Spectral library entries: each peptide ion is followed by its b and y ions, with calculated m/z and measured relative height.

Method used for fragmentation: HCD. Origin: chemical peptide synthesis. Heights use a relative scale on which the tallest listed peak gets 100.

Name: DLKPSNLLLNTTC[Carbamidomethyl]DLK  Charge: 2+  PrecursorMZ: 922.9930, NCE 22
mz: 1488.773, h: 100, label: y13+;
mz: 865.479, h: 91, label: y15++;
mz: 808.937, h: 53, label: y14++;
mz: 744.890, h: 30, label: y13++;
mz: 260.197, h: 27, label: y2+;
mz: 357.213, h: 19, label: b3+;
mz: 1585.789, h: 17, label: b14+;
mz: 1077.561, h: 14, label: y9+;
mz: 964.477, h: 14, label: y8+;
mz: 851.393, h: 14, label: y7+;
mz: 768.425, h: 9, label: b7+;
mz: 881.509, h: 8, label: b8+;
mz: 994.593, h: 8, label: b9+;
mz: 147.113, h: 7, label: y1+;
mz: 737.350, h: 7, label: y6+;
mz: 849.940, h: 5, label: b15++;
mz: 655.341, h: 5, label: b6+;
mz: 636.302, h: 5, label: y5+;
mz: 375.224, h: 5, label: y3+;
mz: 793.398, h: 4, label: b14++;
mz: 1698.873, h: 4, label: b15+;
mz: 535.254, h: 4, label: y4+;
mz: 1304.688, h: 3, label: y11+;
mz: 1190.645, h: 3, label: y10+;
mz: 1391.720, h: 3, label: y12+;
mz: 454.266, h: 3, label: b4+;
mz: 229.118, h: 2, label: b2+;
mz: 1108.636, h: 2, label: b10+

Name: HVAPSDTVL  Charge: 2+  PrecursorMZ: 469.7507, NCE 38
mz: 237.135, h: 100, label: b2+;
mz: 308.172, h: 97, label: b3+;
mz: 607.283, h: 63, label: b6+;
mz: 132.102, h: 52, label: y1+;
mz: 492.257, h: 23, label: b5+;
mz: 708.331, h: 17, label: b7+;
mz: 231.170, h: 12, label: y2+

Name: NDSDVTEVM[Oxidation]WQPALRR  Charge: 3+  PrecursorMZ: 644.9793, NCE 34
mz: 701.867, h: 100, label: y11++;
mz: 175.119, h: 81, label: y1+;
mz: 230.077, h: 68, label: b2+;
mz: 852.430, h: 53, label: y14++;
mz: 751.401, h: 48, label: y12++;
mz: 586.821, h: 33, label: y9++;
mz: 808.914, h: 33, label: y13++;
mz: 432.136, h: 25, label: b4+;
mz: 651.343, h: 23, label: y10++;
mz: 537.287, h: 17, label: y8++;
mz: 909.944, h: 15, label: y15++;
mz: 612.394, h: 14, label: y5+;
mz: 317.109, h: 10, label: b3+

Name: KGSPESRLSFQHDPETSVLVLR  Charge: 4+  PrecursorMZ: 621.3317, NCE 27
mz: 735.360, h: 100, label: b13++;
mz: 490.576, h: 99, label: b13+++;
mz: 507.303, h: 77, label: y9++;
mz: 1013.599, h: 50, label: y9+;
mz: 500.355, h: 41, label: y4+;
mz: 787.504, h: 39, label: y7+;
mz: 785.408, h: 38, label: y21+++;
mz: 565.941, h: 37, label: b15+++;
mz: 686.456, h: 28, label: y6+;
mz: 609.317, h: 21, label: b11++;
mz: 387.271, h: 19, label: y3+;
mz: 677.847, h: 18, label: b12++;
mz: 599.424, h: 17, label: y5+;
mz: 662.025, h: 17, label: y17+++;
mz: 599.624, h: 15, label: b16+++;
mz: 737.390, h: 11, label: y19+++;
mz: 175.119, h: 11, label: y1+;
mz: 288.203, h: 10, label: y2+;
mz: 916.546, h: 10, label: y8+;
mz: 848.408, h: 10, label: b15++;
mz: 628.634, h: 10, label: b17+++;
mz: 564.817, h: 9, label: y10++;
mz: 452.234, h: 9, label: b12+++;
mz: 499.251, h: 9, label: b5+;
mz: 766.401, h: 7, label: y20+++;
mz: 633.346, h: 6, label: y11++;
mz: 1128.626, h: 5, label: y10+;
mz: 699.352, h: 5, label: b19+++;
mz: 942.448, h: 4, label: b17++;
mz: 394.255, h: 3, label: y7++;
mz: 250.681, h: 3, label: y4++;
mz: 991.982, h: 3, label: b18++;
mz: 186.124, h: 3, label: b2+;
mz: 273.156, h: 3, label: b3+;
mz: 545.288, h: 3, label: b10++;
mz: 522.927, h: 3, label: b14+++;
mz: 661.657, h: 3, label: b18+++;
mz: 300.216, h: 2, label: y5++;
mz: 371.696, h: 2, label: b7++

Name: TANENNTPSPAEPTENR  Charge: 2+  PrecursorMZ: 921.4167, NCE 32
mz: 1097.522, h: 100, label: y10+;
mz: 616.305, h: 64, label: y5+;
mz: 913.437, h: 39, label: y8+;
mz: 1198.570, h: 15, label: y11+;
mz: 289.162, h: 8, label: y2+;
mz: 1000.469, h: 7, label: y9+;
mz: 1312.613, h: 7, label: y12+;
mz: 416.178, h: 6, label: b4+;
mz: 644.263, h: 5, label: b6+;
mz: 1426.656, h: 5, label: y13+;
mz: 287.135, h: 4, label: b3+;
mz: 549.265, h: 3, label: y10++;
mz: 175.119, h: 3, label: y1+;
mz: 1226.528, h: 3, label: b12+;
mz: 418.204, h: 2, label: y3+;
mz: 530.221, h: 2, label: b5+;
mz: 173.092, h: 2, label: b2+;
mz: 816.385, h: 2, label: y7+;
mz: 599.789, h: 1, label: y11++;
mz: 929.396, h: 1, label: b9+;
mz: 457.222, h: 1, label: y8++;
mz: 519.252, h: 1, label: y4+;
mz: 835.374, h: 1, label: y15++

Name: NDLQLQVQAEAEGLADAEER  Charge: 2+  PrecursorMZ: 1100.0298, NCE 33
mz: 1388.629, h: 100, label: y13+;
mz: 343.161, h: 97, label: b3+;
mz: 504.241, h: 72, label: y4+;
mz: 860.411, h: 72, label: y8+;
mz: 1060.491, h: 69, label: y10+;
mz: 1260.570, h: 67, label: y12+;
mz: 1487.697, h: 62, label: y14+;
mz: 471.220, h: 61, label: b4+;
mz: 230.077, h: 58, label: b2+;
mz: 1189.533, h: 51, label: y11+;
mz: 584.304, h: 50, label: b5+;
mz: 989.453, h: 36, label: y9+;
mz: 690.305, h: 31, label: y6+;
mz: 1615.756, h: 31, label: y15+;
mz: 175.119, h: 29, label: y1+;
mz: 304.162, h: 28, label: y2+;
mz: 619.268, h: 27, label: y5+;
mz: 811.431, h: 25, label: b7+;
mz: 712.362, h: 23, label: b6+;
mz: 433.204, h: 16, label: y3+;
mz: 1728.840, h: 9, label: y16+;
mz: 803.389, h: 7, label: y7+

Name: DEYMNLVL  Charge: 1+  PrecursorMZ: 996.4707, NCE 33
mz: 408.140, h: 100, label: b3+;
mz: 245.077, h: 65, label: b2+;
mz: 766.308, h: 55, label: b6+;
mz: 539.181, h: 18, label: b4+;
mz: 653.224, h: 18, label: b5+;
mz: 231.170, h: 4, label: y2+